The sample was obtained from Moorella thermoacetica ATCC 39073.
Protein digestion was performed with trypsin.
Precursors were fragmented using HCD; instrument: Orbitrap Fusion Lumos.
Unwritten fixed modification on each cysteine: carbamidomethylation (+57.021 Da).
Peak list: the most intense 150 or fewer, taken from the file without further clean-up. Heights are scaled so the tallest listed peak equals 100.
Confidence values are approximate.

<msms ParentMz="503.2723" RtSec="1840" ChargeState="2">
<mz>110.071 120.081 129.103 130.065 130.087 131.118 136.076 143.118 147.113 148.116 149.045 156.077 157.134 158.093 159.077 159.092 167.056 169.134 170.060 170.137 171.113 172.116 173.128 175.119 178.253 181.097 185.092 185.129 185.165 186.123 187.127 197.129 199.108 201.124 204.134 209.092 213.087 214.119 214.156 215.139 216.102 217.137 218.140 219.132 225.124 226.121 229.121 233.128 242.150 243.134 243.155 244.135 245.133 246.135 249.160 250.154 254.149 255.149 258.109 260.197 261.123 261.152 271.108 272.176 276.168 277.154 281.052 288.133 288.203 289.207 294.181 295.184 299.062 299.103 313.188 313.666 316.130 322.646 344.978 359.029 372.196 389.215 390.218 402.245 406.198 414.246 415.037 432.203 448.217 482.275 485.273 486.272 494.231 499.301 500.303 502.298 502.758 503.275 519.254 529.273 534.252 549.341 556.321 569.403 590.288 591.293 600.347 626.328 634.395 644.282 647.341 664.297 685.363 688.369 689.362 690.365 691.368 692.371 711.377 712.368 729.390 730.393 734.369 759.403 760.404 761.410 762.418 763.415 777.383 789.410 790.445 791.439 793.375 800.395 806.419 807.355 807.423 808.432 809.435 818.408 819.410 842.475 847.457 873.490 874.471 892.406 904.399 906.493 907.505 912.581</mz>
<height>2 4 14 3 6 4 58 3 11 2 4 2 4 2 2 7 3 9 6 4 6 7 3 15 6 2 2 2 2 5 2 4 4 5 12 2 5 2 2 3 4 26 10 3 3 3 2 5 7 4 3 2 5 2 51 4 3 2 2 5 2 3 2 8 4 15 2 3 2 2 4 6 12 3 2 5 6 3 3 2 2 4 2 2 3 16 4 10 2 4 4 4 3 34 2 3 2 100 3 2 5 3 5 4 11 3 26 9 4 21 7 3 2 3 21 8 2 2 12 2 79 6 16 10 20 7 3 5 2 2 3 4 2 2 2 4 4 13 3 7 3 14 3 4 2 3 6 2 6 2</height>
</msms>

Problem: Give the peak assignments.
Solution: 175.12 = y1, 402.25 = y4, 499.30 = y5, 250.15 = y5++, 600.35 = y6, 729.39 = y7, 842.48 = y8, 277.15 = b2, 406.20 = b3, 158.09 = y1-NH3, 482.28 = y5-NH3, 711.38 = y7-H2O, 712.37 = y7-NH3, 249.16 = a2, 503.28 = precursor++, 226.12 = int. PAG, 136.08 = imm(Y), 500.30 = y5 iso1, 730.39 = y7 iso1

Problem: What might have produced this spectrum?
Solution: YLETPAGVR
Chance of being right: 98%
Other possibilities: none